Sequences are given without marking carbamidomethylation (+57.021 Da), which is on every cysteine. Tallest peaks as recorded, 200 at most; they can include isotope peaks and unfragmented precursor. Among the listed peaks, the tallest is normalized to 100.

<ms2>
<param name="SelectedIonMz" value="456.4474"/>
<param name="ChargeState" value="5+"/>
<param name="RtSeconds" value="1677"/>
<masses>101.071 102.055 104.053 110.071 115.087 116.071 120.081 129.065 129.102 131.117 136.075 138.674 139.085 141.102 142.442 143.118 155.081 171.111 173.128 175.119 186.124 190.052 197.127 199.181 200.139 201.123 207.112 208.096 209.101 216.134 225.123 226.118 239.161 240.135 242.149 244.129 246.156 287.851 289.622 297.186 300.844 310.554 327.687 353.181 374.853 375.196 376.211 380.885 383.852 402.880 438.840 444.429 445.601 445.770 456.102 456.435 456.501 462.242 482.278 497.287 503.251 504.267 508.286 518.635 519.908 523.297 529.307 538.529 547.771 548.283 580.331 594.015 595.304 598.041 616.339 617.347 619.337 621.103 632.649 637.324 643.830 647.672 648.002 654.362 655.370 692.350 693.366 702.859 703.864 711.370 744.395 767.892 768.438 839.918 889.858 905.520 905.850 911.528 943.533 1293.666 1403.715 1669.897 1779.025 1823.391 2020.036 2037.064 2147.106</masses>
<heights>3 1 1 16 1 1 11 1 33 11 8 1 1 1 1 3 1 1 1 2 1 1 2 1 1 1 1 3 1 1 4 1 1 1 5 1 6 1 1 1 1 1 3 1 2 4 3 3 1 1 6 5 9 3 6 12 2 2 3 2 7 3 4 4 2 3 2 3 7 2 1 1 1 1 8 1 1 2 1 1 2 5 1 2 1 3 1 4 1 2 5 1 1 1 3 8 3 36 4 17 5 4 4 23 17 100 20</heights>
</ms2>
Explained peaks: 2037.064 y18; 2147.106 y19-H2O; 2020.036 y18-NH3; 616.339 y5; 503.251 y4; 246.156 y2; 744.395 y6; 242.149 b2; 225.123 b2-NH3; 943.533 y8; 375.196 y3; 101.071 Imm-Q; 692.350 y12++; 175.119 y1; 643.830 y11++; 104.053 Imm-M; 595.304 y10++; 102.055 Imm-E; 617.347 y5 isotope
Putative peptide: LQPGSQRKPPMDAKQIQEAR (confidence 99%)
Modifications: none | Cleavages seen: 11 of 19 | Order not shown by the fragments: L1-Q2, P3-K8, M11-D12, A13-K14

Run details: The sample derives from Mus musculus. Conditions of this sample: extract: 80% acetonitrile supernatant, HLB solid phase extraction, reduced and alkylated peptides. Take into account that no protease digestion was applied to these peptides. Instrument | Q Exactive.